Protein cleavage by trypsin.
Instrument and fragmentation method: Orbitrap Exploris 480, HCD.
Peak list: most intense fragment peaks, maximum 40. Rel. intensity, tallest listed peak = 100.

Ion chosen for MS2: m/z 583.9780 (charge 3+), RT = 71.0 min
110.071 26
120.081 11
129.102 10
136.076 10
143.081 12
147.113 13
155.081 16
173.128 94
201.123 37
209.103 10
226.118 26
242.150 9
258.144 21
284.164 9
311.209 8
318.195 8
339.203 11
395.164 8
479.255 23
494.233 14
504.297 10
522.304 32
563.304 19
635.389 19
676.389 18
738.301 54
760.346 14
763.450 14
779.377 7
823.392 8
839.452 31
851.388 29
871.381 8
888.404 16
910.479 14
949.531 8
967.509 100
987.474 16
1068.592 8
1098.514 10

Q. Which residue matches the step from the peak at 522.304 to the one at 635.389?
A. The gap equals 113.085 and corresponds to leucine or isoleucine (L/I), which has a residue mass of 113.084.

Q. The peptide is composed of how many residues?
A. Residues: 15.

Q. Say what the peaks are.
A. 147.113 y1, 760.346 y6, 888.404 y7, 987.474 y8, 494.233 y8 2+, 209.103 b2, 522.304 b5, 635.389 b6, 318.195 b6 2+, 763.450 b7, 129.102 y1-H2O, 871.381 y7-NH3, 1098.514 y9-NH3, 504.297 b5-H2O, 110.071 immonium H

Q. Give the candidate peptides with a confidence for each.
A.
- HAVTLLQVQDC[Methylthio]HVLK | almost certain, 99%

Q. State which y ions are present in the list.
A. y1, y6, y7 and y8.

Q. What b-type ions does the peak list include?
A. b2, b5, b6 and b7.

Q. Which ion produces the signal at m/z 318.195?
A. mz=318.195; ion=b6 2+; description=the first 6 residues (HAVTLL), charge 2+